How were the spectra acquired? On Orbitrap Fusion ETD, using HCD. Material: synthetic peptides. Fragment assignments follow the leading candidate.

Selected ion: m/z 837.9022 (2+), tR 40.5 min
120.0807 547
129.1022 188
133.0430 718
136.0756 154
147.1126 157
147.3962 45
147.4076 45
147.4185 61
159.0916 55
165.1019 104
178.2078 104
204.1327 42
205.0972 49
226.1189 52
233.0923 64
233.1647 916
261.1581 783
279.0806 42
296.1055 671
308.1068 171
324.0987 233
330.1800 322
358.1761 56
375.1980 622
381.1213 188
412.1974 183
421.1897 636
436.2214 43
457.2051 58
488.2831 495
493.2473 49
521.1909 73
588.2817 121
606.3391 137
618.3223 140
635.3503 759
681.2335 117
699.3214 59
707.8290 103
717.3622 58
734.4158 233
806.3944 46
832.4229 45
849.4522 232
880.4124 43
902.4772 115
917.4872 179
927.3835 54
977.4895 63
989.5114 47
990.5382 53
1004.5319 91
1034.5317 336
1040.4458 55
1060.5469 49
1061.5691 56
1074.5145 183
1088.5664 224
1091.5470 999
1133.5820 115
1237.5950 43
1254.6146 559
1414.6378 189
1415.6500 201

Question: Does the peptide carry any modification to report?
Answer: Yes. What should be reported: carbamidomethylation on C3.

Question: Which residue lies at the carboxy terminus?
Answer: Lysine, written K.

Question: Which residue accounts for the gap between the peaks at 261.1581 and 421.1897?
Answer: The gap is 160.0316, which matches cysteine (C) with carbamidomethylation, residue mass 160.0306.

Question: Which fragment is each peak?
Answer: 147.1126 = y1 | 375.1980 = y3 | 488.2831 = y4 | 635.3503 = y5 | 734.4158 = y6 | 849.4522 = y7 | 977.4895 = y8 | 1034.5317 = y9 | 1091.5470 = y10 | 1254.6146 = y11 | 707.8290 = y12(2+) | 261.1581 = b2 | 421.1897 = b3 | 1040.4458 = b9 | 1414.6378 = b12 | 129.1022 = y1-H2O | 358.1761 = y3-NH3 | 618.3223 = y5-NH3 | 832.4229 = y7-NH3 | 1074.5145 = y10-NH3 | 1237.5950 = y11-NH3 | 699.3214 = y12-NH3(2+) | 233.1647 = a2 | 296.1055 = internal C(+57.02)Y-CO | 308.1068 = internal FC(+57.02) | 324.0987 = internal C(+57.02)Y | 381.1213 = internal C(+57.02)YG | 120.0807 = immonium F | 133.0430 = immonium C(cam) | 136.0756 = immonium Y | 1415.6500 = b12 isotope

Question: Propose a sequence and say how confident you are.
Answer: LFC(+57.02)YGGQDVFLNNK
ID confidence: 0.99

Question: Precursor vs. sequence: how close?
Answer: By calculation the m/z is 837.9009, which means an error of +1.6 ppm.

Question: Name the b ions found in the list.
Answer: b2, b3, b9 and b12.